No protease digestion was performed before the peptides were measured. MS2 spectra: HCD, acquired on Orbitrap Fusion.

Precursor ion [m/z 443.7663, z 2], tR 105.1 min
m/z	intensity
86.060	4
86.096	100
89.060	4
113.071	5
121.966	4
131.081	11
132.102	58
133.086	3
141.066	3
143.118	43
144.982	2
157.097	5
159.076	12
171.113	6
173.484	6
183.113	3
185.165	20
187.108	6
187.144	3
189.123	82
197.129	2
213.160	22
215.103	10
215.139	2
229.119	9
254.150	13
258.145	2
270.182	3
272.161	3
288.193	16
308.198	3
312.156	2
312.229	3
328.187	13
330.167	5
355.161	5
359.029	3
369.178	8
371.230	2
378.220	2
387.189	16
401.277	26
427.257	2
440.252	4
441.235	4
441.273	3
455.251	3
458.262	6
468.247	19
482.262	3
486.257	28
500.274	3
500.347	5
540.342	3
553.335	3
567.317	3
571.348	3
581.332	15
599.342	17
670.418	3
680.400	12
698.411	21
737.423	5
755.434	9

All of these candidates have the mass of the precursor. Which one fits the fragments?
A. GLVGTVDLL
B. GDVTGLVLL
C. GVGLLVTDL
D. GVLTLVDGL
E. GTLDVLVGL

Choice E, GTLDVLVGL.

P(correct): 99%
Assignments:
* 86.096 = immonium L/I
* 131.081 = a2
* 132.102 = y1
* 141.066 = b2-18
* 157.097 = internal VG
* 159.076 = b2
* 171.113 = y2-18
* 185.165 = internal VL-28
* 187.108 = internal DV-28
* 187.144 = internal TL-28
* 189.123 = y2
* 197.129 = internal TL-18
* 213.160 = internal VL
* 215.103 = internal DV
* 215.139 = internal TL
* 229.119 = internal LD
* 254.150 = b3-18
* 270.182 = y3-18
* 272.161 = b3
* 288.193 = y3
* 312.156 = internal TLD-18
* 312.229 = internal VLV
* 328.187 = internal LDV
* 330.167 = internal TLD
* 369.178 = b4-18
* 387.189 = b4
* 401.277 = y4
* 427.257 = internal DVLV
* 441.273 = internal LDVL
* 458.262 = a5
* 468.247 = b5-18
* 486.257 = b5
* 500.347 = y5
* 571.348 = a6
* 581.332 = b6-18
* 599.342 = b6
* 670.418 = a7
* 680.400 = b7-18
* 698.411 = b7
* 737.423 = b8-18
* 755.434 = b8